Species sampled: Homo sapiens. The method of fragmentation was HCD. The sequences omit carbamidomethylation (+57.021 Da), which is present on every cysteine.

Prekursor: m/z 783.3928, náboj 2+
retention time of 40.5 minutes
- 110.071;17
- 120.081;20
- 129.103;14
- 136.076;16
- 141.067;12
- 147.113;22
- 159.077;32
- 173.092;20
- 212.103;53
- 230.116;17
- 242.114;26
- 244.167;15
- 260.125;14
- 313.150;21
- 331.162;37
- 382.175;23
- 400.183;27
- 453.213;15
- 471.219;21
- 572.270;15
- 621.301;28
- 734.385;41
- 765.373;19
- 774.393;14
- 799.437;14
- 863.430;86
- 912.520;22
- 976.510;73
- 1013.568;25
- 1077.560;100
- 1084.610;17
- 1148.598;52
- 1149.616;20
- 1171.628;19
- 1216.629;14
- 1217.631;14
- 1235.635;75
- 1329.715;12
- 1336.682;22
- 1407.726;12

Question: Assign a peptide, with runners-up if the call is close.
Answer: ASATSATLELDRLM(+15.99)A
Certainty: 0.99
Other candidates: none found

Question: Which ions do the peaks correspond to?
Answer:
621.301: y(5)
734.385: y(6)
863.430: y(7)
976.510: y(8)
1077.560: y(9)
1148.598: y(10)
1235.635: y(11)
1336.682: y(12)
1407.726: y(13)
159.077: b(2)
230.116: b(3)
331.162: b(4)
1216.629: b(12)
1329.715: b(13)
173.092: y(2)-CH4SO
799.437: y(7)-CH4SO
912.520: y(8)-CH4SO
1013.568: y(9)-CH4SO
1084.610: y(10)-CH4SO
1171.628: y(11)-CH4SO
1217.631: y(11)-H2O
141.067: b(2)-H2O
212.103: b(3)-H2O
313.150: b(4)-H2O
400.183: b(5)-H2O
471.219: b(6)-H2O
572.270: b(7)-H2O
774.393: precursor-H2O²⁺
242.114: int. SAT-H2O
260.125: int. SAT

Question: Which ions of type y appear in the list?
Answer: y5, y6, y7, y8, y9, y10, y11, y12 and y13.

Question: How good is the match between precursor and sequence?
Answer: Taking 783.3956 as the calculated m/z, the error equals -3.6 ppm.

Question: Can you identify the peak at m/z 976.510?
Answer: The identity of the m/z 976.510 peak is y(8): the last 8 residues (LELDRLMA), charge 1+.